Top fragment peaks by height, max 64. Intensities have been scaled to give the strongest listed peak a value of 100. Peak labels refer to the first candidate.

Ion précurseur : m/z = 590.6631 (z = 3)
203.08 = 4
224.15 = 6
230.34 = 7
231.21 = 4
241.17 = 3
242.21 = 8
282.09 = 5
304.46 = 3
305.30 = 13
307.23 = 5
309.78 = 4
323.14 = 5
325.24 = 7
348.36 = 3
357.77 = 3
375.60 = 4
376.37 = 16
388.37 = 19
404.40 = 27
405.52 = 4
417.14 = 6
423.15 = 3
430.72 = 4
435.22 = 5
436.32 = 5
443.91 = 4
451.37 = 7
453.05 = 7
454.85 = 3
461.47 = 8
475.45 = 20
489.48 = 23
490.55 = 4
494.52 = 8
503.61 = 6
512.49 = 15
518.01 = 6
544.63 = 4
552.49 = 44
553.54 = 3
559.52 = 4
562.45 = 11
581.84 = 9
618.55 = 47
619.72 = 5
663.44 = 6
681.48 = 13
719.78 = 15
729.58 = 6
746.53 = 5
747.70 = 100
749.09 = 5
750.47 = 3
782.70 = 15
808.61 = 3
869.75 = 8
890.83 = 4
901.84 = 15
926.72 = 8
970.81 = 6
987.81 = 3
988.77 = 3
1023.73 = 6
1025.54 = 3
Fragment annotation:
348.36: a1
376.37: b1
461.47: a2
489.48: b2
490.55: b2+i
512.49: y7^2
552.49: y2
553.54: y2+i
618.55: b3
619.72: b3+i
681.48: y3
729.58: b4-18
747.70: b4
782.70: y4
869.75: y5
901.84: b6
926.72: y6
1023.73: y7
Top candidate: (tmtpro)-ALEEPGSTEK(tmtpro)T
Confidence: confident, 99%
PTMs: a TMTpro tag on the N-terminus and a TMTpro tag on K10
Mass error: -1.6 ppm
Observed mass: 1768.967 Da
Residues whose order the peaks leave open: K10-T11

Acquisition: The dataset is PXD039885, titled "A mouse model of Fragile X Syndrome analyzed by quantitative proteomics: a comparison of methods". The sample under study is from Mus musculus. Cryopulverized cerebellum lysed by sonication, DTT/CAA, SP3 cleanup and on-bead Trypsin/LysC digestion; TMTpro labeling and high pH reverse phase fractionation; EASY-nLC 1200, 50 cm EASY-Spray column, Orbitrap Eclipse with MS2, SPS-MS3 or RTS-MS3 acquisition. Conditions of this sample: material: cerebellum; tmt mix: wild type and Fmr1 knockout. Protein digestion was performed with trypsin. Acquisition: HCD on Orbitrap Eclipse. The fragment scans are low resolution (about ±0.5 m/z).